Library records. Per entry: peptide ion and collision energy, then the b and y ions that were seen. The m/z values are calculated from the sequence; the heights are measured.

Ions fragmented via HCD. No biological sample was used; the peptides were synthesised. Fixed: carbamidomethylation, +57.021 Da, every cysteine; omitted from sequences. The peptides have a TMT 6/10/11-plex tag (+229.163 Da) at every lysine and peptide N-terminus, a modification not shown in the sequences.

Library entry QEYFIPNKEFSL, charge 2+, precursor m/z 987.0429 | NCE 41
219.134 [0.01] = y2
358.229 [0.67] = b1
487.271 [0.98] = b2
650.335 [1.00] = b3
739.924 [0.03] = b8++
797.403 [0.83] = b4
804.445 [0.04] = b9++
852.503 [0.08] = y5
910.487 [0.25] = b5
966.546 [0.04] = y6
1063.599 [0.31] = y7
1121.583 [0.02] = b7
1176.683 [0.03] = y8
1323.751 [0.02] = y9

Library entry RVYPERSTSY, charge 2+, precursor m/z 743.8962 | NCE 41
182.081 [0.56] = y1
269.113 [0.59] = y2
386.271 [1.00] = b1
437.753 [0.39] = b5++
485.340 [0.20] = b2
515.803 [0.49] = b6++
559.319 [0.06] = b7++
609.843 [0.16] = b8++
613.294 [0.62] = y5
648.403 [0.44] = b3
653.359 [0.38] = b9++
742.337 [0.08] = y6
745.456 [0.07] = b4
839.389 [1.00] = y7
874.498 [0.72] = b5
1002.453 [0.62] = y8
1101.521 [0.90] = y9

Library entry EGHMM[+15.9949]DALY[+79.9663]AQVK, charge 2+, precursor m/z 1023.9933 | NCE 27
359.213 [0.43] = b1
376.276 [1.00] = y1
416.234 [0.15] = b2
475.344 [0.32] = y2
553.293 [0.30] = b3
603.403 [0.16] = y3
674.440 [0.20] = y4
684.334 [0.31] = b4
831.369 [0.10] = b5
844.891 [0.31] = y12++
917.469 [0.18] = y5
946.396 [0.66] = b6
1030.554 [0.10] = y6
1101.591 [0.82] = y7
1130.517 [0.14] = b8
1216.618 [0.10] = y8
1671.711 [0.09] = b12

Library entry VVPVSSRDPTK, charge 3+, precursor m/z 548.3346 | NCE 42
287.692 [0.10] = y3++
329.239 [0.69] = b1
345.205 [0.02] = y4++
376.276 [0.36] = y1
423.256 [0.03] = y5++
428.307 [0.91] = b2
466.772 [0.02] = y6++
477.323 [0.21] = y2
477.800 [0.13] = b7++
510.288 [0.04] = y7++
525.360 [0.03] = b3
535.314 [0.43] = b8++
574.376 [1.00] = y3
608.348 [0.46] = y9++
624.428 [0.22] = b4
634.364 [0.03] = b10++
657.883 [0.24] = y10++
689.403 [0.14] = y4
711.460 [0.07] = b5
798.492 [0.02] = b6
1019.568 [0.02] = y7
1215.689 [0.08] = y9

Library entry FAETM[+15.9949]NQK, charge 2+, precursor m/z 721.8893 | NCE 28
376.276 [0.62] = y1
377.239 [0.99] = b1
448.276 [0.64] = b2
504.334 [0.28] = y2
577.318 [1.00] = b3
618.377 [0.23] = y3
678.366 [0.26] = b4
825.401 [0.12] = b5
866.460 [0.38] = y5
939.444 [0.08] = b6
995.503 [0.18] = y6
1066.540 [0.33] = y7

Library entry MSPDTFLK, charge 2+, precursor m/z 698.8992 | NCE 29
361.211 [0.69] = b1
376.276 [0.57] = y1
448.243 [0.81] = b2
489.360 [0.19] = y2
518.797 [0.08] = y7++
636.428 [0.14] = y3
660.322 [1.00] = b4
737.476 [0.94] = y4
761.370 [0.11] = b5
852.503 [0.04] = y5
908.439 [0.14] = b6
949.556 [0.55] = y6
1021.523 [0.22] = b7
1036.588 [0.54] = y7

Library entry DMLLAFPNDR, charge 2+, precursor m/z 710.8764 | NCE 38
175.119 [1.00] = y1
290.146 [0.06] = y2
345.197 [0.52] = b1
404.189 [0.02] = y3
476.238 [0.30] = b2
501.242 [0.18] = y4
589.322 [0.31] = b3
648.310 [0.08] = y5
702.406 [0.30] = b4
719.347 [0.11] = y6
773.443 [0.37] = b5
832.431 [0.10] = y7
920.511 [0.14] = b6
945.515 [0.06] = y8
1076.556 [0.13] = y9
1246.634 [0.03] = b9

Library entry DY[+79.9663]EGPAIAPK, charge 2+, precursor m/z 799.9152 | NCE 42
345.197 [0.34] = b1
376.276 [0.28] = y1
473.328 [1.00] = y2
544.366 [0.30] = y3
588.227 [0.12] = b2
657.450 [0.06] = y4
717.269 [0.21] = b3
728.487 [0.01] = y5
774.291 [0.23] = b4
825.540 [0.04] = y6
871.344 [0.08] = b5
882.561 [0.04] = y7
942.381 [0.34] = b6
1055.465 [0.17] = b7
1126.502 [0.10] = b8